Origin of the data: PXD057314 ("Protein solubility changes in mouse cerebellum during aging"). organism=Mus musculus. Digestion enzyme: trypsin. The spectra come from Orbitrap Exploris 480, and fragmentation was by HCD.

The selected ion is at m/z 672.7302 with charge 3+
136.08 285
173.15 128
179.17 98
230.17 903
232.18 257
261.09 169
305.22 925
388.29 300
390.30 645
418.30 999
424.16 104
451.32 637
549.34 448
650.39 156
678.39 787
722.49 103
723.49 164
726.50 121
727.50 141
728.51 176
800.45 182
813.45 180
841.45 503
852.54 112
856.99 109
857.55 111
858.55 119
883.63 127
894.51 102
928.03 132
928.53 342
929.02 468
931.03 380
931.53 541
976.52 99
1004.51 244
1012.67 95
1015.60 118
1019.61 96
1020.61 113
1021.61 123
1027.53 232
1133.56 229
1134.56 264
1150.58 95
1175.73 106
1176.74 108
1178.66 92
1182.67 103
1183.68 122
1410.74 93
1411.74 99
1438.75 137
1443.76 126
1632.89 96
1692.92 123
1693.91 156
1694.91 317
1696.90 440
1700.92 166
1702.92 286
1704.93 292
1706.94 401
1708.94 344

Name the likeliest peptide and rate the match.
1. [TMTpro]-IMEYYEK[TMTpro]K[TMTpro] (prob. 99%)

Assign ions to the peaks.
y1 451.32, y2 883.63, y3 1012.67, y4 1175.73, b1 418.30, b2 549.34, b3 678.39, b4 841.45, b5 1004.51, b6 1133.56, a1 390.30, a3 650.39, a4 813.45, a5 976.52, MEY internal 424.16, Imm-Y 136.08, tag ion 305.22, b6 iso1 1134.56, y4 iso1 1176.74

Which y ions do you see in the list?
y1, y2, y3 and y4.

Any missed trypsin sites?
The count is 1, after K7.

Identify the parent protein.
V-type proton ATPase subunit E 1 (Atp6v1e1, P50518), residues 53 to 60.